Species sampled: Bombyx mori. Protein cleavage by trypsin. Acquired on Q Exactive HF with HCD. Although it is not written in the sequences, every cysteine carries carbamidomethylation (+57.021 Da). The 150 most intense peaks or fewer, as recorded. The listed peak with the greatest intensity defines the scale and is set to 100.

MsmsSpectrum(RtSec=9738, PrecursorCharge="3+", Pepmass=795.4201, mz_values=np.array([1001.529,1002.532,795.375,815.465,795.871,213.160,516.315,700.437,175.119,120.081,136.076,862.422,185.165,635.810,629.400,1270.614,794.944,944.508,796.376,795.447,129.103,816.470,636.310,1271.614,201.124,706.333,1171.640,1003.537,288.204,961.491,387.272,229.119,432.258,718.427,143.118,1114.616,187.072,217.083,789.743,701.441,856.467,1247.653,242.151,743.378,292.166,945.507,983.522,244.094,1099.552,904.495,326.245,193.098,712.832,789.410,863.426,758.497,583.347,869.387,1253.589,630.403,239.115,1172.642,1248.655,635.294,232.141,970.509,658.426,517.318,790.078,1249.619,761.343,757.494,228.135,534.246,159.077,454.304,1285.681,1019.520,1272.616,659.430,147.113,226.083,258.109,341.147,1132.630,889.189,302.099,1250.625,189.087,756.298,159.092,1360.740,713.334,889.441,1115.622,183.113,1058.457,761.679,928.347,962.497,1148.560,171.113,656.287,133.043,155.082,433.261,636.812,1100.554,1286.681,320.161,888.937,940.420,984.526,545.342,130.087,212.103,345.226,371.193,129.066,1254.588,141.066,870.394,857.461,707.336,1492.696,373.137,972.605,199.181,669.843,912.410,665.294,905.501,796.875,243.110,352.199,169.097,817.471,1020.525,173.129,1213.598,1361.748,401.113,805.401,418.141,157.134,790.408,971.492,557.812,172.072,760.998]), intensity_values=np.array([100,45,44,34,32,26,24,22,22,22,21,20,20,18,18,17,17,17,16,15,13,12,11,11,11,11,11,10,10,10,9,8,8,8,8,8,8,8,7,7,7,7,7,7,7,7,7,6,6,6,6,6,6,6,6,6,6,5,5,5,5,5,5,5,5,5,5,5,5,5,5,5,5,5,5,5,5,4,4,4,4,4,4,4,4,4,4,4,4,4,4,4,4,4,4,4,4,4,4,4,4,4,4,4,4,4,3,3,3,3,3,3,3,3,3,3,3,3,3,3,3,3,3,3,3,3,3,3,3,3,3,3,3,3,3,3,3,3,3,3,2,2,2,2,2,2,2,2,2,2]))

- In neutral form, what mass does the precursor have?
  With 1.00728 as the proton mass, (m/z − 1.00728) × 3 = 2383.238 Da.

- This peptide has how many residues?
  The peptide is 21 residues long.

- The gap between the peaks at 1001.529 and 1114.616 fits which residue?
  Observed difference: 113.087. Matching residue: leucine or isoleucine (L/I). Residue mass: 113.084.

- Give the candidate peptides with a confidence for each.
  VLIQECLNENGLGEDAIEVIR (confident, 99%)

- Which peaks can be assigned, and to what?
  175.119 is y1 +R; 288.204 is y2 +I; 387.272 is y3 +V; 516.315 is y4 +E; 629.400 is y5 +I; 700.437 is y6 +A; 815.465 is y7 +D; 944.508 is y8 +E; 1001.529 is y9 +G; 1114.616 is y10 +L; 557.812 is y10++; 1171.640 is y11 +G; 1285.681 is y12 +N; 213.160 is b2 +VL; 326.245 is b3 +I; 454.304 is b4 +Q; 583.347 is b5 +E; 743.378 is b6 +C; 856.467 is b7 +L; 970.509 is b8 +N; 1099.552 is b9 +E; 1213.598 is b10 +N; 1270.614 is b11 +G; 983.522 is y9-H2O; 1253.589 is b11-NH3; 185.165 is a2; 789.410 is precursor-H2O+++; 143.118 is GL-CO internal; 159.077 is GE-CO internal; 171.113 is GL internal; 172.072 is NG internal; 187.072 is GE internal; 201.124 is EV-CO internal; 226.083 is NE-H2O internal; 228.135 is LN internal; 229.119 is EV internal; 242.151 is IQ internal; 244.094 is NE internal; 258.109 is QE internal; 302.099 is GED internal; 371.193 is IQE internal; 373.137 is GEDA internal; 418.141 is QEC internal; 133.043 is imm. C(cam); 517.318 is y4 isotope; 630.403 is y5 isotope; 701.441 is y6 isotope; 789.743 is precursor-H2O+++ isotope; 790.078 is precursor-H2O+++ 2nd isotope; 790.408 is precursor-H2O+++ 3rd isotope; 816.470 is y7 isotope; 817.471 is y7 2nd isotope; 945.507 is y8 isotope; 984.526 is y9-H2O isotope; 1002.532 is y9 isotope; 1003.537 is y9 2nd isotope; 1100.554 is b9 isotope; 1115.622 is y10 isotope; 1172.642 is y11 isotope; 1254.588 is b11-NH3 isotope; 1271.614 is b11 isotope; 1272.616 is b11 2nd isotope; 1286.681 is y12 isotope

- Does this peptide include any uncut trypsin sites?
  It has none.

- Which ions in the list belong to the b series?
  b2, b3, b4, b5, b6, b7, b8, b9, b10 and b11.

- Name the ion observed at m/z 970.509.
  m/z 970.509 corresponds to b8, i.e. the first 8 residues (VLIQECLN), charge 1+.

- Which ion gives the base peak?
  m/z 1001.529 is labelled y9, which refers to the last 9 residues (GEDAIEVIR), charge 1+.